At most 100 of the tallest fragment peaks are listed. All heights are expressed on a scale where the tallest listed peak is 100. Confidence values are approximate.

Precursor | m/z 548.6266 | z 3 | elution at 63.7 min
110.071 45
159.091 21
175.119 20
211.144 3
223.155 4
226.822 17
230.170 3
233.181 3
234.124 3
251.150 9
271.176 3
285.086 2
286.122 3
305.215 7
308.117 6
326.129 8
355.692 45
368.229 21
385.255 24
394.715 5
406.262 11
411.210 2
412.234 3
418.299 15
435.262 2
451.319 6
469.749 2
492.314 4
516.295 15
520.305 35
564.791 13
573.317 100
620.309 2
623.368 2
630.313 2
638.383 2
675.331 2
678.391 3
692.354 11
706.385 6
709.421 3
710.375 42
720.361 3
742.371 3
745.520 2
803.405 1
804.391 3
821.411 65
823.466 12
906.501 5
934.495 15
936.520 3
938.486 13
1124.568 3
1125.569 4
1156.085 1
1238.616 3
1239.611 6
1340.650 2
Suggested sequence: (+304.21)-TNWDLHGMPIR, probability 0.99
Mods: a TMTpro tag on the N-terminus
Formula: C67[13C]7H115N19[15N]2O19S
Calculated monoisotopic mass: 1642.8574 Da
Share of listed intensity explained: 85%
Bond coverage: 9 of 10
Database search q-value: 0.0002
Protein: GTPase Der (engA, Q6MLR3)
Neutral mass: 1642.858 Da
Annotation: 573.317 -> y5; 821.411 -> b4; 355.692 -> y6++; 110.071 -> imm. H; 710.375 -> y6; 520.305 -> b2; 385.255 -> y3; 368.229 -> y3-NH3; 159.091 -> imm. W; 175.119 -> y1; 516.295 -> y4; 934.495 -> b5; 564.791 -> b7++; 938.486 -> y8; 823.466 -> y7; 406.262 -> b1; 251.150 -> internal LH; 326.129 -> internal HGM; 305.215 -> cleaved tag; 706.385 -> b3; 906.501 -> a5; 1125.569 -> y9 M+1; 223.155 -> internal LH-CO; 492.314 -> a2; 1238.616 -> y10; 678.391 -> a3; 1124.568 -> y9; 412.234 -> y7++; 271.176 -> y2-NH3; 804.391 -> b4-NH3; 286.122 -> internal GMP; 211.144 -> internal PI; 630.313 -> b8++; 469.749 -> y8++; 803.405 -> b4-H2O

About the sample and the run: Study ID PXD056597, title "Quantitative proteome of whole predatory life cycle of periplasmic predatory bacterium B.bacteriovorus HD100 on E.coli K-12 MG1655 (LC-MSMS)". The sample analysed here came from Bdellovibrio bacteriovorus HD100. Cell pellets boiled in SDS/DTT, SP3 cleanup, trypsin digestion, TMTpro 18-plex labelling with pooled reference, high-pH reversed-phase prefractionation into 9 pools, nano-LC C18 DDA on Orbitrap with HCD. Sample conditions: strain: HD100 and K-12 MG1655; material: cell pellet; genotype: wild type; medium: Ca/HEPES buffer. The proteins had been digested by trypsin. The instrument used was Orbitrap Fusion Lumos.